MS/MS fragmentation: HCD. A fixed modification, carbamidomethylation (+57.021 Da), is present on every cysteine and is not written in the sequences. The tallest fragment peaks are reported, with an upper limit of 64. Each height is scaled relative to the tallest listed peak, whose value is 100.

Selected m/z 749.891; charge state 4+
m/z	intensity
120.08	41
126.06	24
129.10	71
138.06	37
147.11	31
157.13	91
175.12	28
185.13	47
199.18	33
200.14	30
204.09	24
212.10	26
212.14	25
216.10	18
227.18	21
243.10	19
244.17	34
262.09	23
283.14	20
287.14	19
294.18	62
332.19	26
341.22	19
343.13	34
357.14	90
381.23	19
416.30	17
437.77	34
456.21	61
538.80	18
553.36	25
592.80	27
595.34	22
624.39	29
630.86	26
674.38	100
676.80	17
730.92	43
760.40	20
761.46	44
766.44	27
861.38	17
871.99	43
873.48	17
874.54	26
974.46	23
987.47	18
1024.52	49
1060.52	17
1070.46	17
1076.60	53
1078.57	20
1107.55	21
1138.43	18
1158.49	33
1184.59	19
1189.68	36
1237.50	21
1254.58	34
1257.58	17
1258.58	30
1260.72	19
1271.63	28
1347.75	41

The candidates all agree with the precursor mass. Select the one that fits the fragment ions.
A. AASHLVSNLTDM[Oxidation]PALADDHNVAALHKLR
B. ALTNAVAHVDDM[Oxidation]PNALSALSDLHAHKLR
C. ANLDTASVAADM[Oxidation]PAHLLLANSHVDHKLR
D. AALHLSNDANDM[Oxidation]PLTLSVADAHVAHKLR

Answer: B, ALTNAVAHVDDM[Oxidation]PNALSALSDLHAHKLR. The counts of b and y ions that match are 4 for A, 23 for B, 3 for C and 4 for D.

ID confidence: firm
Interpreted peaks: y1 = 175.12; y3 = 416.30; y4 = 553.36; y5 = 624.39; y6 = 761.46; y6^2 = 381.23; y7 = 874.54; y7^2 = 437.77; y9 = 1076.60; y9^2 = 538.80; y10 = 1189.68; y10^2 = 595.34; y11 = 1260.72; y11^2 = 630.86; y12 = 1347.75; y12^2 = 674.38; y13^2 = 730.92; y14^2 = 766.44; y16^2 = 871.99; y19^2 = 1060.52; b2 = 185.13; b11 = 1107.55; b12 = 1254.58; y3-NH3^2 = 200.14; a2 = 157.13; internal-PN = 212.10; internal-TN = 216.10; internal-PNA = 283.14; internal-TNA = 287.14